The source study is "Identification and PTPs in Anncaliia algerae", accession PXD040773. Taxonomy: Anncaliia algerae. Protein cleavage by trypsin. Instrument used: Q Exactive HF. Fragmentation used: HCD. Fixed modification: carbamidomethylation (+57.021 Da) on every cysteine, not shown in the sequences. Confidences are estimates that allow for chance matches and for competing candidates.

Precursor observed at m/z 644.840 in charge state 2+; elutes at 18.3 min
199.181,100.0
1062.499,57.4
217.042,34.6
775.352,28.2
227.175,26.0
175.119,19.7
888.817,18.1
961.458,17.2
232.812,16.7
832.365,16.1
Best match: IITSVENEVER, fairly high, 90%
Mods: none; Theoretical neutral mass: 1287.6670 Da; Backbone bonds with an ion: 4 of 10; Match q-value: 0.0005; From protein: Uncharacterized protein (H312_00474, A0A059F4G8); Organism: Anncaliia algerae
Annotation: 175.12: y1; 775.35: y6; 961.46: y8; 1062.50: y9; 227.18: b2; 199.18: a2